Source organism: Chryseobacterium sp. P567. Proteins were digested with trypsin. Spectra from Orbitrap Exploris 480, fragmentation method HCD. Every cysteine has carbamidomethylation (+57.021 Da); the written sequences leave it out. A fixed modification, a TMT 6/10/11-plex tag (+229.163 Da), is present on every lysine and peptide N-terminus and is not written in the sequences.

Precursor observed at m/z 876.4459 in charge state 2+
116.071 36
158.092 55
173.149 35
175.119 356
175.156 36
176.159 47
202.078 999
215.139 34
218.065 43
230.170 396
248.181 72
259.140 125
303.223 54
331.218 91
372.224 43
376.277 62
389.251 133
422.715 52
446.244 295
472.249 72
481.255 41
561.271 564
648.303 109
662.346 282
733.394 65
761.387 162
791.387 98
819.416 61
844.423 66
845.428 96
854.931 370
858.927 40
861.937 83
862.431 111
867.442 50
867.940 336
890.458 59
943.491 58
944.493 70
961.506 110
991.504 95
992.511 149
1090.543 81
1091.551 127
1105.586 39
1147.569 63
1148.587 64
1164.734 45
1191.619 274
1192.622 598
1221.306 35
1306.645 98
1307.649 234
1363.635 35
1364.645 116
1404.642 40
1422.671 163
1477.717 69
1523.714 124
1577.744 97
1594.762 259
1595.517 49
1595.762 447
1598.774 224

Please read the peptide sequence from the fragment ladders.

Precursor record: m/z 876.4459 | charge 2+ | neutral mass 1750.877 Da.

y ladder from the C-terminus, baseline water + proton = 19.018:
y1 175.119: +156.101 = R
y3 389.251: +214.132 = a gap (could be L/I + T, in either order)
y? 662.346: +273.095 = a gap (could be C(+57.02) + L/I, or S + W, in either order)
y? 791.387: +129.041 = E
y? 890.458: +99.071 = V
y? 991.504: +101.046 = T
y? 1191.619: +200.115 = a gap (could be L/I + S, or T + V, in either order)
y? 1306.645: +115.026 = D
Mass difference, last y ion to MH+: 445.24 = a gap (could be D + T, or E + S, after taking off the terminal +229.16, in either order)

b ladder, starting at 1.007 for a proton, read from the N-terminus:
b1 331.218: +330.211 = T with the terminal +229.16
b2 446.244: +115.026 = perhaps D
b3 561.271: +115.027 = D
b4 648.303: +87.032 = S
b5 761.387: +113.084 = L/I
b6 862.431: +101.044 = T
b7 961.506: +99.075 = V
b8 1090.543: +129.037 = E
b9 1147.569: +57.026 = G
b11 1363.635: +216.066 = a gap (could be D + T, or E + S, in either order)
Spacing between the final b ion and MH+ minus water: 370.24 = a gap, left open

Partial sequence: T(115.026 Da)DSLTVEG(216.066 Da)(214.132 Da)R. I and L are not distinguished.

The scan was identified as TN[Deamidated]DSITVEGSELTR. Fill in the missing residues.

N[Deamidated] accounts for the 115.026 gap (calc. 115.027).
SE accounts for the 216.066 gap (calc. 216.075).
LT accounts for the 214.132 gap (calc. 214.132).
Its calculated mass is 1750.879 Da, and the precursor gives 1750.877.

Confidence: 0.99
Fragment ions: 561.271 (b3) | 230.170 (whole tag) | 175.119 (y1) | 446.244 (b2) | 662.346 (y6) | 1191.619 (y11) | 761.387 (b5) | 389.251 (y3) | 259.140 (y2-NH3) | 862.431 (b6) | 961.506 (b7) | 648.303 (b4) | 791.387 (y7) | 1306.645 (y12) | 991.504 (y9) | 331.218 (b1) | 1090.543 (b8) | 844.423 (b6-H2O) | 733.394 (a5) | 1147.569 (b9) | 890.458 (y8) | 943.491 (b7-H2O) | 158.092 (y1-NH3) | 303.223 (a1) | 867.442 (p-H2O++) | 372.224 (y3-NH3) | 1404.642 (y13-NH3) | 1363.635 (b11) | 215.139 (int. IT)